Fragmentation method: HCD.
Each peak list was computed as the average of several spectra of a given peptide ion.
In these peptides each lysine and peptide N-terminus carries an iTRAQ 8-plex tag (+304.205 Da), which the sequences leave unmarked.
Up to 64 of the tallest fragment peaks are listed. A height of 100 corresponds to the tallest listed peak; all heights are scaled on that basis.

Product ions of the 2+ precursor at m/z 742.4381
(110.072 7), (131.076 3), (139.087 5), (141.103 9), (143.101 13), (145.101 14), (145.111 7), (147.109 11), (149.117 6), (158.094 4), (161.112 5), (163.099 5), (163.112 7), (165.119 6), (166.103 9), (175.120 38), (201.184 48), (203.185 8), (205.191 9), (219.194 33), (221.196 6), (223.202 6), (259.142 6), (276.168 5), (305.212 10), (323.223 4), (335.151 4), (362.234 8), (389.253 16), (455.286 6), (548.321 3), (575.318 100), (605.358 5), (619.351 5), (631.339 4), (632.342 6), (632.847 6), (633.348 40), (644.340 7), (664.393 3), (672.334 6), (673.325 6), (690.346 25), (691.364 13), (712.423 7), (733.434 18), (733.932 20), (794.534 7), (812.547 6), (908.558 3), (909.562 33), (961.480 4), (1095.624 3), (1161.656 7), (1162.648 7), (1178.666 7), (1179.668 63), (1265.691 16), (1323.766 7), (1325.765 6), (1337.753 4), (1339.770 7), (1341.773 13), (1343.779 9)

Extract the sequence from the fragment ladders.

Precursor at m/z 742.4381 and 2+, hence neutral mass 1482.862 Da.

For the y series, read from the C-terminus and start from water plus a proton (19.018):
y1 175.120: +156.102 = R
y2 276.168: +101.048 = T
y3 389.253: +113.085 = L/I
y 575.318: +186.065 = possibly W, or A + D, or E + G
y 690.346: +115.028 = a gap consistent with D
What remains between the final y ion and the whole peptide (MH+)? 793.52 = possibly G + K(+304.21), after taking off the terminal +304.21

For the b series, read from the N-terminus and start from a proton (1.007):
b1 362.234: +361.227 = G with the terminal +304.21
b2 794.534: +432.300 = K(+304.21)
b3 909.562: +115.028 = a gap consistent with D
b 1095.624: +186.062 = possibly W, or A + D, or E + G
From the final b ion to the whole peptide (MH+ minus water): 370.23 = a gap that this step does not resolve

That gives GK[115.028 Da][186.062 Da]LTR; these steps do not settle the rest. Any L could be I.

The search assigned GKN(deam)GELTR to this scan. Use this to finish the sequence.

- N(deam): calculated 115.027, observed 115.028
- GE: calculated 186.064, observed 186.062
Total: 1482.862 Da calculated, 1482.862 Da from the precursor.

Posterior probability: 99%
What each peak is: 575.318 (y5); 175.120 (y1); 909.562 (b3); 690.346 (y6); 733.932 (p-NH3^2); 733.434 (p-H2O^2); 389.253 (y3); 305.212 (whole tag); 362.234 (b1); 794.534 (b2); 673.325 (y6-NH3); 259.142 (y2-NH3); 672.334 (y6-H2O); 276.168 (y2); 605.358 (int KN(deam)G); 158.094 (y1-NH3); 1095.624 (b5); 548.321 (b5^2)